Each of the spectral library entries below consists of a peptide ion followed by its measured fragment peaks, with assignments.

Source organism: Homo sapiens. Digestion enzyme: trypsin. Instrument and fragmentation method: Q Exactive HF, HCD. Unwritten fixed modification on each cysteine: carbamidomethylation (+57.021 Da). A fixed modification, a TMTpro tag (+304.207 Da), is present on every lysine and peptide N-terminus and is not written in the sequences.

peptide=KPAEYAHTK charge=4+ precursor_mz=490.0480
102.0555 3 E immonium
110.0718 100 H immonium
136.0759 25 Y immonium
141.1025 3 int(PA-28)
156.0770 4
169.0976 4 int(PA)
181.1090 2 int(AH-28)
209.1036 5 int(AH)
214.0823 5
214.0941 3
230.1704 10
233.1807 8
239.1141 6 int(HT)
298.1401 8 int(PAE)
303.2712 2
305.2145 15 whole tag
322.2418 3
323.2255 2
336.2118 12 y3-18^2+
345.2177 7 y3^2+
355.2657 3
369.2621 15 b1^2+
371.7311 2 y4-18^2+
388.2883 11
439.3090 2
451.3203 31 y1
453.3067 8 b3^2+
461.2045 3 int(PAEY)
503.8316 7
508.3430 2
510.2809 2
517.8288 33 b4^2+
534.3600 4 y2-18
552.3683 53 y2
562.3546 7
576.3811 7
577.3814 8
582.4017 6
583.3990 6
585.3639 10
599.3602 23 b5^2+
605.3806 2
611.3983 2
620.8839 4
623.3423 2
634.8792 21 b6^2+
671.4188 7 y3-18
689.4285 12 y3
737.5193 4 b1
760.4678 4 y4
809.9492 2
817.9562 2
824.9750 3
874.5161 3
879.5370 2
880.5348 3
1036.5790 3
1037.5790 4
1060.5240 2
1066.5593 2
1107.6199 3
1108.6189 3
1114.6415 3
1220.6644 3 y8
Chance of being right: 99%

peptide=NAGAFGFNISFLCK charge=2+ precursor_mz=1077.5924
120.0813 14 F immonium
173.1500 11
179.1701 6
215.0631 7
230.1706 62
233.1805 34
305.2146 38 whole tag
322.2414 6
388.2878 18
391.2622 12 a1
419.2578 84 b1
451.3205 82 y1
462.2998 19 a2
490.2951 48 b2
547.3171 53 b3
590.3599 31 a4
601.3279 5 b4-17
611.3516 100 y2
617.3506 5
618.3542 91 b4
724.4362 64 y3
737.4277 22 a5
760.9708 5
761.4695 6
765.4223 63 b5
822.4443 46 b6
871.5051 45 y4
940.5297 5 y5-18
941.5199 22 a7
958.5372 92 y5
969.5146 36 b7
1055.5610 6 a8
1066.5262 5 b8-17
1069.0757 11 precursor-17^2+
1069.1671 5
1071.6221 23 y6
1083.5566 67 b8
1168.6422 11 y7-17
1185.6637 24 y7
1196.6406 39 b9
1235.6383 7
1265.6586 11 b10-18
1283.6722 22 b10
1332.7291 11 y8
1389.7551 26 y9
1402.7462 7 a11
1412.7345 14 b11-18
1430.7496 12 b11
1431.7354 8
1536.8271 14 y10
1543.8257 14 b12
1607.8608 5 y11
1664.8826 9 y12
1703.8564 6 b13
1735.9218 5 y13
1925.0034 7
1976.0088 5
1977.0133 7
1982.0377 7
1983.0212 10
1993.0321 20
1994.0354 32
1999.0553 31
2000.0530 59
Chance of being right: 99%

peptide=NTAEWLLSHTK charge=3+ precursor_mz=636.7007
110.0718 45 H immonium
156.0768 3
159.0919 81 W immonium
175.1189 3
187.0868 8
197.1034 4 int(SH-28)
225.0983 13 int(SH)
230.1704 10
232.1773 3
233.1807 7
239.1142 4 int(HT)
296.1749 3
303.2653 3
305.2144 11 whole tag
336.2118 18 y3-18^2+
345.2172 15 y3^2+
360.6958 4
379.7278 12 y4-18^2+
388.2878 4
388.7334 7 y4^2+
419.2573 8 b1
445.2742 4 y5^2+
451.3207 50 y1
452.2834 4
453.7361 11
510.2789 5
520.3060 9 b2
534.3569 6 y2-18
552.3686 65 y2
562.3532 4
564.4041 8
591.3427 19 b3
610.3536 6
630.6953 4 precursor-18^3+
663.4730 3
671.4169 7 y3-18
689.4279 24 y3
692.3900 5 a4
709.4207 6
719.3824 3
720.3859 100 b4
758.4490 9 y4-18
776.4603 36 y4
821.5455 5
822.5009 6
865.4734 4
871.5358 5 y5-18
873.9792 4
874.4777 9
878.4736 10 a5
889.5468 15 y5
890.4852 5
906.4662 56 b5
991.5566 4 a6
1002.6296 4 y6
1019.5500 29 b6
1111.6838 13
1112.6827 16
1117.7040 12
1118.7018 21
1132.6315 7 b7
1201.6605 6 b8-18
1219.6610 6 b8
1587.8225 3
Chance of being right: 99%

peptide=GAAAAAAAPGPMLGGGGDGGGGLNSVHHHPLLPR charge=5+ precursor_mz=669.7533
110.0717 20 H immonium
153.1024 7
155.0818 17 int(PG)
175.1194 6 y1
201.1061 11 int(PM-28)
213.5559 8
229.1016 12 int(PM)
230.1704 8
252.1345 11 int(PGP)
272.1720 18 y2
275.1254 7 int(HH)
286.1218 8 int(GPM)
288.1773 20
305.2144 8 whole tag
307.1759 12
323.2254 24
323.6960 100
342.1841 6 int(PML)
344.1201 6
355.1805 10
359.2145 85
369.2621 14
383.1750 20 int(PGPM)
394.7329 23
433.2732 6 b2
451.3209 10
468.2646 16
474.3299 7
496.2592 20 int(PGPML)
503.7896 6 y8^2+
504.3123 17 b3
548.3735 25
575.3480 68 b4
580.3701 11
595.3935 60 y5
646.3849 73 b5
653.8627 14 y11^2+
710.4453 6
717.4228 33 b6
732.4527 35 y6
737.5156 7
758.9719 9
759.4738 11
767.4249 8 y14^2+
778.0630 6 y24^3+
788.4589 28 b7
796.4363 6
824.4472 22 y16^2+
829.4214 17 y26^3+
839.1824 15
840.8533 11
841.1876 25
859.4971 29 b8
869.5126 23 y7
924.5481 12
925.0454 15
967.4930 9 y20^2+
970.5842 8
996.0037 43 y21^2+
1006.5679 15 y8
1052.5461 12 y22^2+
1053.0475 17 y22^2+ iso1
1178.7050 6
1183.7211 8
Chance of being right: 99%